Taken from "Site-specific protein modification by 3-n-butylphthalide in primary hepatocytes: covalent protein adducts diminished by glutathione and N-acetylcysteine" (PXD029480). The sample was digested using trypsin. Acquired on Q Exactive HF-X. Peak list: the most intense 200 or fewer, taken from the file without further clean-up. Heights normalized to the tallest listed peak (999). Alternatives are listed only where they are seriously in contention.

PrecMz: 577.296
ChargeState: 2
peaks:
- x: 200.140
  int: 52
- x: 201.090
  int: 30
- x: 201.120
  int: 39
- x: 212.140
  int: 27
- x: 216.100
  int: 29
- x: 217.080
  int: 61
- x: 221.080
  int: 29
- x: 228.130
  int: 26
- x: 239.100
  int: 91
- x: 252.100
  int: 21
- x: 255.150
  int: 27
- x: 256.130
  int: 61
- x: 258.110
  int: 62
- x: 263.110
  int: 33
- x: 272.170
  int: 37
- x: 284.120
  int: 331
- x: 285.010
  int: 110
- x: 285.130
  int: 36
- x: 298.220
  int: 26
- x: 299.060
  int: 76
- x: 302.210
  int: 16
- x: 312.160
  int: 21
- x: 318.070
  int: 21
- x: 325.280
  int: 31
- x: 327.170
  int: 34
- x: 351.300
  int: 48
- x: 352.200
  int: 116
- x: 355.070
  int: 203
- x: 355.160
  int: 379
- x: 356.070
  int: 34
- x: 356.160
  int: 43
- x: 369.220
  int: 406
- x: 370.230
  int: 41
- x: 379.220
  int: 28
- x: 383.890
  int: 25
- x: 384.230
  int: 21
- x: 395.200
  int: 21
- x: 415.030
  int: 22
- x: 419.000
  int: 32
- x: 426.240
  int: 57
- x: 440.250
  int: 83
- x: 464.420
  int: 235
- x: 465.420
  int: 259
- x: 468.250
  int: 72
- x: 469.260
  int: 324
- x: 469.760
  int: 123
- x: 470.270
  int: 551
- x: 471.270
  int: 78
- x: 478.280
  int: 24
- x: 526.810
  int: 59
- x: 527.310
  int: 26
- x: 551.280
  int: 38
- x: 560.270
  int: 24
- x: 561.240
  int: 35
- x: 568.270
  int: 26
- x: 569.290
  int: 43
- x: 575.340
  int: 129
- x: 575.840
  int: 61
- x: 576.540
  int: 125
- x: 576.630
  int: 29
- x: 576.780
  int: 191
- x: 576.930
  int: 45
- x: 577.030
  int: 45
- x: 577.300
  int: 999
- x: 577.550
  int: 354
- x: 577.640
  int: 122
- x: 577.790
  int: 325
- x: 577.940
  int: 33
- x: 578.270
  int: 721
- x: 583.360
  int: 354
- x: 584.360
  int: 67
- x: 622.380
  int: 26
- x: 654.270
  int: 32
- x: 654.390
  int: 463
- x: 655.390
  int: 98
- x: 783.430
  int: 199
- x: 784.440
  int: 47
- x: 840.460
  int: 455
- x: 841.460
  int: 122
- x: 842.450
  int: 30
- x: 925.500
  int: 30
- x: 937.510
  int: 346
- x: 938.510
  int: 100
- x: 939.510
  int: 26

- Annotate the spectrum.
  272.170 -> y2 | 369.220 -> y3 | 470.270 -> y4 | 583.360 -> y5 | 654.390 -> y6 | 783.430 -> y7 | 840.460 -> y8 | 937.510 -> y9 | 469.260 -> y9++ | 217.080 -> b2 | 255.150 -> y2-NH3 | 352.200 -> y3-NH3 | 256.130 -> int(TPG) | 355.160 -> int(PGEA) | 569.290 -> int(PGEAIT) | 356.160 -> int(PGEA) 13C | 469.760 -> y9++ 13C | 471.270 -> y4 13C | 584.360 -> y5 13C | 655.390 -> y6 13C | 784.440 -> y7 13C | 841.460 -> y8 13C | 938.510 -> y9 13C | 939.510 -> y9 13C2

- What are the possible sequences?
  DTPGEAITPPR
Estimated probability: 0.99